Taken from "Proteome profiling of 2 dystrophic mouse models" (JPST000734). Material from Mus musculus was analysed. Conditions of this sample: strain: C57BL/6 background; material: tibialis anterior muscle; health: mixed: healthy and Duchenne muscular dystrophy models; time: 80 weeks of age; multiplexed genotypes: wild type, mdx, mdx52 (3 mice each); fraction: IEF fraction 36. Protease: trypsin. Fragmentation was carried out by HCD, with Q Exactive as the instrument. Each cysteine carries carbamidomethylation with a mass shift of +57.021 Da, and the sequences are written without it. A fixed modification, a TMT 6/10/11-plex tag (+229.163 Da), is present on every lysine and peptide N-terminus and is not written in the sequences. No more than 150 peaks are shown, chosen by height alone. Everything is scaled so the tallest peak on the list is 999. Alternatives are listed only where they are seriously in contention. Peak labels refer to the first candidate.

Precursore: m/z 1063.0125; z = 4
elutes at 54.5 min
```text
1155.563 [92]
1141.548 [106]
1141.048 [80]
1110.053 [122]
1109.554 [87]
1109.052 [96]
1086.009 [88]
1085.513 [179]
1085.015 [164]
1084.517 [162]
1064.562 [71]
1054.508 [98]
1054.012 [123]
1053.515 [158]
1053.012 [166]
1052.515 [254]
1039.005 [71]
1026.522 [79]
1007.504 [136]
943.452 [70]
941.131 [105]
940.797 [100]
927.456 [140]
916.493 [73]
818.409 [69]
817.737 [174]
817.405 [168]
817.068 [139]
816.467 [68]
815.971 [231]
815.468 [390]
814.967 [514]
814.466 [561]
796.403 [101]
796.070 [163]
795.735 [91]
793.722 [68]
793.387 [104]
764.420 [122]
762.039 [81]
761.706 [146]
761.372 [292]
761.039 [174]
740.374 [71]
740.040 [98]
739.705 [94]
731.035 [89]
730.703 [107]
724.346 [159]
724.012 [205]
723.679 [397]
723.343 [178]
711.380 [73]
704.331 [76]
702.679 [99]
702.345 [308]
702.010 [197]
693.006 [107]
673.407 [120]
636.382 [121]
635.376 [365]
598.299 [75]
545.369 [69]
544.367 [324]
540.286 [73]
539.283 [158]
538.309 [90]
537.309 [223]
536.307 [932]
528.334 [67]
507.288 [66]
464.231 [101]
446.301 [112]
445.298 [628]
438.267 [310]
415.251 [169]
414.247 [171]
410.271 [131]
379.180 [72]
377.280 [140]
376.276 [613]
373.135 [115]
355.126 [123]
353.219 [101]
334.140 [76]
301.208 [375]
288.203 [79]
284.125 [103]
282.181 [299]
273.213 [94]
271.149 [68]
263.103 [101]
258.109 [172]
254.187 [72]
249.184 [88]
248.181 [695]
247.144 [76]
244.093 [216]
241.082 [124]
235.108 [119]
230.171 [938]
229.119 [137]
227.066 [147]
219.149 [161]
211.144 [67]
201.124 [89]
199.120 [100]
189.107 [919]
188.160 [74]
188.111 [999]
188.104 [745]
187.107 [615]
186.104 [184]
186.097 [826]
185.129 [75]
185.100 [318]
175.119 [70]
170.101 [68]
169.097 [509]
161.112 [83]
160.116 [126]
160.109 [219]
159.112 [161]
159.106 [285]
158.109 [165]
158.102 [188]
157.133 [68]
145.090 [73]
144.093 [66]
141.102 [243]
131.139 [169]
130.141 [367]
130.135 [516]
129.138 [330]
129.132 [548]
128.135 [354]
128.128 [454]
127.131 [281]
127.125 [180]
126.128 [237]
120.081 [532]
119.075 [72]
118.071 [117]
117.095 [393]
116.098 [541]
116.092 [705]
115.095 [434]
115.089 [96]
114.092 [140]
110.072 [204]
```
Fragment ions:
b(1) 301.208
b(2) 438.267
b(3) 598.299
b(4) 711.380
b(6) 927.456
b(6)^2 464.231
b(7) 1026.522
b(8) 1155.563
b(10)^2 704.331
y(3)-18 635.376
a(1) 273.213
a(2) 410.271
H immonium 110.072
F immonium 120.081
intact tag 230.171
reporter 126.128
reporter 127.125
reporter 127.131
reporter 128.128
reporter 128.135
reporter 129.132
reporter 129.138
reporter 130.135
reporter 130.141
reporter 131.139
y(3)-18 M+1 636.382
Plausible peptides: {"AHCLSEVEHDTM[Oxidation]PADLPAIAADFVEDQEVCKNY": "25%"}
Precursor neutral mass: 4248.021 Da